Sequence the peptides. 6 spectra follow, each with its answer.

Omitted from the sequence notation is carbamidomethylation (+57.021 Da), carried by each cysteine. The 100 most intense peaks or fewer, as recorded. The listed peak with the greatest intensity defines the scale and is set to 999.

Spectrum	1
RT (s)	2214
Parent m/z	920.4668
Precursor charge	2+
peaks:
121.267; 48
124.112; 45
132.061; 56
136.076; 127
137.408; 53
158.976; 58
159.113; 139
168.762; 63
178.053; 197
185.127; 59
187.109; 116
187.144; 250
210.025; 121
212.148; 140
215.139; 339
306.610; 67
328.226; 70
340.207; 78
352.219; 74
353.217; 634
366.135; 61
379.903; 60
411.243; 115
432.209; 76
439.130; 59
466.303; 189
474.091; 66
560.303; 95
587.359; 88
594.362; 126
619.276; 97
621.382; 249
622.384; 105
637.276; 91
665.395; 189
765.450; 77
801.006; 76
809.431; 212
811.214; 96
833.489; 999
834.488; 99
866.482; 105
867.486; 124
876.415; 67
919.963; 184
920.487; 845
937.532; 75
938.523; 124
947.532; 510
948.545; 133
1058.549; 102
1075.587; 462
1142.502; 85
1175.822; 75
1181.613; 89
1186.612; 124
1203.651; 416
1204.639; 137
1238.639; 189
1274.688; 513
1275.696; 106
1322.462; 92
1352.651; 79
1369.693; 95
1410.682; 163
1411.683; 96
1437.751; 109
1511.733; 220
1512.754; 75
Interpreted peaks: 185.127: y_1, 353.217: y_3, 466.303: y_4, 594.362: y_5, 665.395: y_6, 833.489: y_8, 947.532: y_9, 1075.587: y_10, 1203.651: y_11, 1274.688: y_12, 1437.751: y_13, 187.109: b_2, 619.276: b_6-H2O, 159.113: a_2, 136.076: imm. Y, 834.488: y_8 iso1, 1275.696: y_12 iso1
Hits:
1. SVTDYAQQNPAAQIPAR[+10.0083] [high]
Mods: a heavy SILAC label on R17

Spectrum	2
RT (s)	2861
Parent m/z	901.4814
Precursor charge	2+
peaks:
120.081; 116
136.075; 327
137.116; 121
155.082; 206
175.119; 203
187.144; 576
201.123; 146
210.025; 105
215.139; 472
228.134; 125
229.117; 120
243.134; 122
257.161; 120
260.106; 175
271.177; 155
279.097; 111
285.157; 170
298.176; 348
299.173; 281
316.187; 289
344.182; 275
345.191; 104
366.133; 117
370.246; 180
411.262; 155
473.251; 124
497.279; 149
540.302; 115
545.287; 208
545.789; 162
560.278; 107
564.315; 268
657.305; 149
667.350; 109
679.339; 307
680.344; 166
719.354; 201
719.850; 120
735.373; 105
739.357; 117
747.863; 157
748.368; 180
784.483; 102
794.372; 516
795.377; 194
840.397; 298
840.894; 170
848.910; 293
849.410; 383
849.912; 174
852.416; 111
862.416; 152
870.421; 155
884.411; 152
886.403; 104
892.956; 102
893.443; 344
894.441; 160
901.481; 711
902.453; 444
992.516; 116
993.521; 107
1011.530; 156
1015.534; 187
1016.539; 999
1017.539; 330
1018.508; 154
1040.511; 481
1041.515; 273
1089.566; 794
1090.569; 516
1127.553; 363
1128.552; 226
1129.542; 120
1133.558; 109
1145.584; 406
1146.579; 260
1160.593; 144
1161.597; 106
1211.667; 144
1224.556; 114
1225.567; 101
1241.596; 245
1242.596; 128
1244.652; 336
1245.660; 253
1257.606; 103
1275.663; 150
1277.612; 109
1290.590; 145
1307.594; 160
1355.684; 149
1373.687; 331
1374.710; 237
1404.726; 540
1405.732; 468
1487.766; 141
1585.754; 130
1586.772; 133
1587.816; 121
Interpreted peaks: 667.350: y_6, 992.516: y_9, 1089.566: y_10, 545.287: y_10++, 1160.593: y_11, 1404.726: y_13, 228.134: b_3, 299.173: b_4, 137.116: y_1-H2O, 271.177: a_4, 901.481: precursor++, 120.081: imm. F, 545.789: y_10++ iso1, 993.521: y_9 iso1, 1090.569: y_10 iso1, 1161.597: y_11 iso1, 1405.732: y_13 iso1
Hits:
1. LGGAVPFAPPEVSPEQAK[+8.0142] [fairly high]
Mods: a heavy SILAC label on K18

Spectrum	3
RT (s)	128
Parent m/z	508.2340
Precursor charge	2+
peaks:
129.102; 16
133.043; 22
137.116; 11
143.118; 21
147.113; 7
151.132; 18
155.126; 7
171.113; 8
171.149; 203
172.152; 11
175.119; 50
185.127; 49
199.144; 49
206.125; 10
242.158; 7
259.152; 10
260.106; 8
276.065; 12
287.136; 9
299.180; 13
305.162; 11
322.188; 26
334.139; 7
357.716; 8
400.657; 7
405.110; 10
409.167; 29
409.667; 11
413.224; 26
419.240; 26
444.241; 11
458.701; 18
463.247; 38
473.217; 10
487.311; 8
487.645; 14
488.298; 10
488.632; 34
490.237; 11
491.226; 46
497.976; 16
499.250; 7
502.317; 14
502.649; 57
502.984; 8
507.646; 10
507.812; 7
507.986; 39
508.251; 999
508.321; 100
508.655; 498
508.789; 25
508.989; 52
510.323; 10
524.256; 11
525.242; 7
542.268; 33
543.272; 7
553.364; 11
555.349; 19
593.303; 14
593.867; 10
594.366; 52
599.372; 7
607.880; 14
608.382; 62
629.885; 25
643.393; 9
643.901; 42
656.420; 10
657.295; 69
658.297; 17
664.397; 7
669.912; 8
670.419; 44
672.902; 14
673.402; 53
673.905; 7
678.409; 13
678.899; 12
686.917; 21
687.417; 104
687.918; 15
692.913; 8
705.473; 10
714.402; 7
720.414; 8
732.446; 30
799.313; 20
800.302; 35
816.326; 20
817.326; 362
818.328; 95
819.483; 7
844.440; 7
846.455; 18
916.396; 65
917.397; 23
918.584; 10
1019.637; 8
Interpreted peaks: 155.126: y_1, 242.158: y_2, 299.180: y_3, 413.224: y_4, 542.268: y_5, 657.295: y_6, 817.326: y_7, 409.167: y_7++, 916.396: y_8, 458.701: y_8++, 199.144: b_2, 137.116: y_1-H2O, 524.256: y_5-H2O, 525.242: y_5-NH3, 799.313: y_7-H2O, 800.302: y_7-NH3, 400.657: y_7-NH3++, 171.149: a_2, 260.106: VC internal, 276.065: CD internal, 405.110: CDE internal, 133.043: imm. C(cam), 172.152: a_2 iso1, 409.667: y_7++ iso1, 543.272: y_5 iso1, 658.297: y_6 iso1, 818.328: y_7 iso1, 917.397: y_8 iso1
Hits:
1. VVCDENGSK[+8.0142] [high]
Mods: a heavy SILAC label on K9

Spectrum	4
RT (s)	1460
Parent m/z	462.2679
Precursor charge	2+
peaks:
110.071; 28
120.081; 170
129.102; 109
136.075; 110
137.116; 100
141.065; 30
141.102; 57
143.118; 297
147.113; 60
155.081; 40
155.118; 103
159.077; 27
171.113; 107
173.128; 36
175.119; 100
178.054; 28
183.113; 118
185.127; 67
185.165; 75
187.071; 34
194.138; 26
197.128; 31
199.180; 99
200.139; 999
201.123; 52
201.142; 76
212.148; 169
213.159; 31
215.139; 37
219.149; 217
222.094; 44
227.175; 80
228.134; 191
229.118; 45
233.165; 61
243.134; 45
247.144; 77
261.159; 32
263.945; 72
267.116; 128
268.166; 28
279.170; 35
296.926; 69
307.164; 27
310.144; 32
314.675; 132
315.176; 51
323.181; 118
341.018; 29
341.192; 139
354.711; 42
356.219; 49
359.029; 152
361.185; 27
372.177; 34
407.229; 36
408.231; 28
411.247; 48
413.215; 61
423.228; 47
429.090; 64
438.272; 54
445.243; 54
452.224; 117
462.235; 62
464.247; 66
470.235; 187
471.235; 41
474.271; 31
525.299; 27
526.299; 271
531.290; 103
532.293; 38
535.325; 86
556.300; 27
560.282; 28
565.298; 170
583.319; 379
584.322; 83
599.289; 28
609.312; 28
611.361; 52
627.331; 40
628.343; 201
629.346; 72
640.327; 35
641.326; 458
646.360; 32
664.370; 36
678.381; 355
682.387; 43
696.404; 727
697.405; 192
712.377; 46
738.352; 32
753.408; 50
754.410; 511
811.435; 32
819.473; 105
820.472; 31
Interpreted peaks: 212.148: y_2, 341.192: y_3, 470.235: y_4, 583.319: y_5, 696.404: y_6, 228.134: b_2, 137.116: y_1-H2O, 194.138: y_2-H2O, 323.181: y_3-H2O, 452.224: y_4-H2O, 200.139: a_2, 356.219: ILE internal, 372.177: LEE internal, 201.142: a_2 iso1, 471.235: y_4 iso1, 584.322: y_5 iso1, 697.405: y_6 iso1
Hits:
1. NIILEEGK[+8.0142] [high]
Mods: a heavy SILAC label on K8

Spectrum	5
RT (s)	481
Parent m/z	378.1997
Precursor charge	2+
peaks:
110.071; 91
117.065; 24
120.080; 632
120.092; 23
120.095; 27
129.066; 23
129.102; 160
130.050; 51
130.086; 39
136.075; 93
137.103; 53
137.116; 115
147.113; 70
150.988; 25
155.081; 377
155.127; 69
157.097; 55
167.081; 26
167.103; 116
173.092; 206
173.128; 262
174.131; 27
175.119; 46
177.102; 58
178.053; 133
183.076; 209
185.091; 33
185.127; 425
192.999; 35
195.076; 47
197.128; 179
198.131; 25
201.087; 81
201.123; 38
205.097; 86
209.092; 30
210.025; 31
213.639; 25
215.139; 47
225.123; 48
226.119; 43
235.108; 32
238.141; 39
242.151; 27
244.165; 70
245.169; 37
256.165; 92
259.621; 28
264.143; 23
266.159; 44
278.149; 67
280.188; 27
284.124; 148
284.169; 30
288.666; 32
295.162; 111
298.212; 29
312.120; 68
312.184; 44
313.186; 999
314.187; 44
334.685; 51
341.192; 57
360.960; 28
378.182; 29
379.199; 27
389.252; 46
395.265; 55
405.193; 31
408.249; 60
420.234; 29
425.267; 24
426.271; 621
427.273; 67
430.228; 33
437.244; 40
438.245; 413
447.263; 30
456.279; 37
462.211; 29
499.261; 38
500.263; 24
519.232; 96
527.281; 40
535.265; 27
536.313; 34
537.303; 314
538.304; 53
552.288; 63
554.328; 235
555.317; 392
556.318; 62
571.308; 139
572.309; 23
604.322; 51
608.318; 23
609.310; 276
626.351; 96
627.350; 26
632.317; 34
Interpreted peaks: 185.127: y_1, 256.165: y_2, 313.186: y_3, 426.271: y_4, 213.639: y_4++, 555.317: y_5, 626.351: y_6, 201.087: b_2, 537.303: y_5-H2O, 183.076: b_2-H2O, 312.120: b_3-H2O, 173.092: a_2, 242.151: LGA internal, 314.187: y_3 iso1, 427.273: y_4 iso1, 538.304: y_5-H2O iso1, 556.318: y_5 iso1, 627.350: y_6 iso1
Hits:
1. EAELGAR[+10.0083] [high]
Mods: a heavy SILAC label on R7

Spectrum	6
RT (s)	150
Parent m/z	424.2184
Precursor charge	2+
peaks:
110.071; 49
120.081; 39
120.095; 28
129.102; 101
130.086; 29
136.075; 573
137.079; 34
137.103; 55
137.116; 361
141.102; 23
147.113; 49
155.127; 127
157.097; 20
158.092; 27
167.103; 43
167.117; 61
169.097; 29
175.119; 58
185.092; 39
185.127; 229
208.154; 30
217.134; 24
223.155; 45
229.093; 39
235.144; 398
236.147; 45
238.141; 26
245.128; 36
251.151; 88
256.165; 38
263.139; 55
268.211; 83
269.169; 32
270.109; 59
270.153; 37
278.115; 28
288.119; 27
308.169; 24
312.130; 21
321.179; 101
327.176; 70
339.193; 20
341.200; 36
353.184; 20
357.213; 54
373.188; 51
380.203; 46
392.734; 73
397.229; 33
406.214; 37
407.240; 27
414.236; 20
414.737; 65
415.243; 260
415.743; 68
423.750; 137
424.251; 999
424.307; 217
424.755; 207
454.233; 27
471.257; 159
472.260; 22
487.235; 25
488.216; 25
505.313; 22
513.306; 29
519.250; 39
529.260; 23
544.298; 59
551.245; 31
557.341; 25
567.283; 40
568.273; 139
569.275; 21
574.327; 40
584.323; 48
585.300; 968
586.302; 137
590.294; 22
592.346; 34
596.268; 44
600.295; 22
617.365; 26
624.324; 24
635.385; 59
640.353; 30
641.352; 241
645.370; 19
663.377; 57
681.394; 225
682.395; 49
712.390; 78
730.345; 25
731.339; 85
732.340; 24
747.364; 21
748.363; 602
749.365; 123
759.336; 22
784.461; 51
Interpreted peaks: 185.127: y_1, 256.165: y_2, 357.213: y_3, 471.257: y_4, 585.300: y_5, 748.363: y_6, 263.139: b_2, 167.117: y_1-H2O, 454.233: y_4-NH3, 568.273: y_5-NH3, 731.339: y_6-NH3, 245.128: b_2-H2O, 235.144: a_2, 229.093: NN internal, 278.115: YN internal, 136.075: imm. Y, 137.079: imm. Y iso1, 236.147: a_2 iso1, 472.260: y_4 iso1, 569.275: y_5-NH3 iso1, 586.302: y_5 iso1, 732.340: y_6-NH3 iso1, 749.365: y_6 iso1
Hits:
1. VYNNTAR[+10.0083] [high]
Mods: a heavy SILAC label on R7

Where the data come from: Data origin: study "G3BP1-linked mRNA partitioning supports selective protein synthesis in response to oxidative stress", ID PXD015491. Origin (species): Homo sapiens. Experimental condition: strain: PC-3; material: cells; extract: streptavidin pull-down of APEX-biotinylated proteins; silac mix: light empty-vector APEX control and heavy APEX-G3BP1. Cleavage enzyme: trypsin. Instrument: Orbitrap Fusion Lumos (fragmentation by HCD).